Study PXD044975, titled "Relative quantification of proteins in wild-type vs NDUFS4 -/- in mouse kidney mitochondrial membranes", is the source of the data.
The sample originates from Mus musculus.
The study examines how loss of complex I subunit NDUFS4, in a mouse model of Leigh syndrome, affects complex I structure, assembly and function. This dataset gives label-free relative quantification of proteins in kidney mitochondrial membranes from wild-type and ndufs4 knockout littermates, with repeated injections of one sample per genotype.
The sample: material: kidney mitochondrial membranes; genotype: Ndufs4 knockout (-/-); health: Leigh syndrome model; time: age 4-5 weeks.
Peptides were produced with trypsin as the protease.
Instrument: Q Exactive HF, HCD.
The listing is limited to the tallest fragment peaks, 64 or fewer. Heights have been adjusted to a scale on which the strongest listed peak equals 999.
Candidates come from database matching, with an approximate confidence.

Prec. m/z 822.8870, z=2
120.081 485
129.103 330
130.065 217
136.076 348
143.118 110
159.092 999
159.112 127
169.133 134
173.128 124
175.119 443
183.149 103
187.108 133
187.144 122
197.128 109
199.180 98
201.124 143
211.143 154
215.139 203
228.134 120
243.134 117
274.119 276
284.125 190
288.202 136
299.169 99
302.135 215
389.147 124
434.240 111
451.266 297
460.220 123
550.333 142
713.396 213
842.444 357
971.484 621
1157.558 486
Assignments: 159.09: imm. W, 971.48: y7, 1157.56: y8, 175.12: y1, 842.44: y6, 136.08: imm. Y, 451.27: y3, 302.14: b3, 713.40: y5, 284.13: b3-H2O, 550.33: y4, 288.20: y2, 187.11: b2, 159.11: a2, 389.15: int. SDW, 434.24: y3-NH3
Match: VSDWWEEYVYLR (confidence 0.99)
PTMs: none
Elemental formula: C79H105N17O22
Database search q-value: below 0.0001
From protein: Carnitine O-palmitoyltransferase 1, muscle isoform (Cpt1b, Q924X2)
Species: Mus musculus
Termini: one end was not made by the enzyme
Order taken from the database: V1-S2